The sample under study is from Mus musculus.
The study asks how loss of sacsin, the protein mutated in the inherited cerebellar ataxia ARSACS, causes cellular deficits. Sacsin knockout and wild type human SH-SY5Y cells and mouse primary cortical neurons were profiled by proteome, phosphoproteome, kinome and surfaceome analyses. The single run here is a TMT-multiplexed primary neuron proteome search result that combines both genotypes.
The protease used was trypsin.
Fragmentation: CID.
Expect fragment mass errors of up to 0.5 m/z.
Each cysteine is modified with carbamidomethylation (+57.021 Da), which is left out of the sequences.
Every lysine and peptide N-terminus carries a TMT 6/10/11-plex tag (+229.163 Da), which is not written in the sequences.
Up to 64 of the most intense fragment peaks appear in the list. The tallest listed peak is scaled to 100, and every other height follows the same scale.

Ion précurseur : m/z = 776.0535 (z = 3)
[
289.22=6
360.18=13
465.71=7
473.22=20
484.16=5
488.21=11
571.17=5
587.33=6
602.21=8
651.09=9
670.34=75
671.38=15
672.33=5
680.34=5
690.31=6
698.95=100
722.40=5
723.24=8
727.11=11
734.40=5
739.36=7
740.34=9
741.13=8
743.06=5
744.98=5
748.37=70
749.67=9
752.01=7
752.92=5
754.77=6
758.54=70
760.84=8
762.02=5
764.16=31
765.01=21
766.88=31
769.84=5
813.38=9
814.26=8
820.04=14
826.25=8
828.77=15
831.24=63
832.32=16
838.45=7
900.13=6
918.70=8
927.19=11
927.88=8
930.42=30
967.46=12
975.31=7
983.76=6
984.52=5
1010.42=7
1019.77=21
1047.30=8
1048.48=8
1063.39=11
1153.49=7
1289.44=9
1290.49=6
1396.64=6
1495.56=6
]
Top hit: INNVPAEGENEVNN[Deamidated]ELANR 70%; INNVPAEGENEVN[Deamidated]NELANR 25%
Peak labels for the leading candidate: 289.22 [y(2)], 360.18 [y(3)], 465.71 [y(8)++], 473.22 [y(4)], 571.17 [b(3)], 587.33 [y(10)++], 602.21 [y(5)], 670.34 [b(4)], 671.38 [b(4) iso1], 680.34 [y(12)++], 698.95 [b(11)++], 744.98 [y(13)++], 748.37 [b(12)++], 813.38 [y(7)-H2O], 820.04 [y(15)-H2O++], 828.77 [y(15)++], 831.24 [y(7)], 832.32 [y(7) iso1], 838.45 [b(6)], 927.88 [b(15)++], 930.42 [y(8)], 967.46 [b(7)], 1010.42 [b(17)-H2O++], 1019.77 [b(17)++], 1153.49 [b(9)], 1396.64 [b(11)], 1495.56 [b(12)]